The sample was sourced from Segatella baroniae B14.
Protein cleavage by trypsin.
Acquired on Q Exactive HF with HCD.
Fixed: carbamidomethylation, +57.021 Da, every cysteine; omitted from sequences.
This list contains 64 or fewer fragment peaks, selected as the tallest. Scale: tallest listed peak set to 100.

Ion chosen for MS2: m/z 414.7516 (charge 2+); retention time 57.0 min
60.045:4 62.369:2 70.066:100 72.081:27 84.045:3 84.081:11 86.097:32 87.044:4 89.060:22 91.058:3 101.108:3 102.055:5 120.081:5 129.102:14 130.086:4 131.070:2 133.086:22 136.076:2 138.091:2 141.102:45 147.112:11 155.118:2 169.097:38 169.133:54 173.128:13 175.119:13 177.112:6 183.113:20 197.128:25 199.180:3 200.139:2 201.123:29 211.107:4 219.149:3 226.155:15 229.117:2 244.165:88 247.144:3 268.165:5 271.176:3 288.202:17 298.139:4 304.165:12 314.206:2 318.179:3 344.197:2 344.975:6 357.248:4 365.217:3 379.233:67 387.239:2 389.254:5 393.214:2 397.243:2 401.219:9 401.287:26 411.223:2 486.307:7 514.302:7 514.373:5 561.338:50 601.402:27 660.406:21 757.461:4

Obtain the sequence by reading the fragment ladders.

Precursor: m/z 414.7516; charge: 2+; neutral mass: 827.489 Da.

The y series goes from the C-terminus, and its starting value is water plus a proton (19.018):
y1 147.112: +128.094 = K
y2 244.165: +97.053 = P
y3 357.248: +113.083 = L/I
y5 561.338: +204.090 = possibly F + G (order not shown)
y6 660.406: +99.068 = V
y7 757.461: +97.055 = P
Spacing between the final y ion and MH+: 71.03 = A

b ions read from the N-terminal end; the starting point is a proton (1.007):
b2 169.097: +168.090 = possibly A + P (order not shown)
b3 268.165: +99.068 = V

These steps get as far as APV[204.090]LPK, leaving the gaps open. Mass does not tell L from I, so L stands for either.

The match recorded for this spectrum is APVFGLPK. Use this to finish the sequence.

The gap of 204.090 is FG, calculated 204.090.
The peptide's calculated mass is 827.491 Da.

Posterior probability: 99%
Fragment assignments: immonium P = 70.066; immonium V = 72.081; immonium K-NH3 = 84.081; immonium L/I = 86.097; immonium K = 101.108; immonium F = 120.081; y1-H2O+ = 129.102; y1-NH3+ = 130.086; a2+ = 141.102; y1+ = 147.112; b2+ = 169.097; int PV-CO = 169.133; int PV = 197.128; int VF-CO = 219.149; y2-H2O+ = 226.155; y2+ = 244.165; int VF = 247.144; b3+ = 268.165; int VFG = 304.165; int FGL = 318.179; int PVF = 344.197; y3+ = 357.248; y7++ = 379.233; y4-NH3+ = 397.243; int PVFG = 401.219; int PVFGL = 514.302; y5+ = 561.338; y6+ = 660.406; y7+ = 757.461